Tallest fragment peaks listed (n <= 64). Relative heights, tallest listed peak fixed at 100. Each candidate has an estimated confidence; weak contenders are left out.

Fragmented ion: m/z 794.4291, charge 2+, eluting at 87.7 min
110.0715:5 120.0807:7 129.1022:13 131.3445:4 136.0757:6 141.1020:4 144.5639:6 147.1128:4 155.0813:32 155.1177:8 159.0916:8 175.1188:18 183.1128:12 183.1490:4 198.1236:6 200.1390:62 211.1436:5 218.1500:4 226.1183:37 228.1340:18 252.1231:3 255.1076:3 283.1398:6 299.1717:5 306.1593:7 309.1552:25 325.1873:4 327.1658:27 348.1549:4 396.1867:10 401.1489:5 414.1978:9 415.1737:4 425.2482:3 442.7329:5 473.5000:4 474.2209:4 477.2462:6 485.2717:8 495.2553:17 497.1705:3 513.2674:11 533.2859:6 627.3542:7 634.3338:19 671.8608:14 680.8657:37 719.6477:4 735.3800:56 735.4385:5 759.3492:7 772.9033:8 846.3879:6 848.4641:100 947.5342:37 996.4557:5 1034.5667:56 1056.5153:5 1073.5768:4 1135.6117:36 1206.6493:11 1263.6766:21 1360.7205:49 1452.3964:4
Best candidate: NLPGATSVITTQVMR, 99%
Modified residues: none
Chemical formula: C67H118N20O22S
Share of listed intensity explained: 73%
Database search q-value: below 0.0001
Protein match: Plac8 onzin related protein 1 (A0A8P4KDE8)
Protein positions: 103-117
Identified fragments: y1 (175.1188), y2 (306.1593), y4 (533.2859), y5 (634.3338), y6 (735.3800), y7 (848.4641), y8 (947.5342), y9 (1034.5667), y10 (1135.6117), y11 (1206.6493), y12 (1263.6766), y13 (1360.7205), y13++ (680.8657), b2 (228.1340), b3 (325.1873), y13-H2O++ (671.8608), a2 (200.1390), internal PG (155.0813), internal LP-CO (183.1490), internal LP (211.1436), internal PGA (226.1183), internal PGAT (327.1658), internal PGATS (414.1978), internal PGATSV (513.2674)

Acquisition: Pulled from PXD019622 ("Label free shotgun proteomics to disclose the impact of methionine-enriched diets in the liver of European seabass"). This one is from Dicentrarchus labrax. Sample conditions: material: liver; time: 85 days of feeding. Peptides were produced with trypsin as the protease. Spectra from Q Exactive.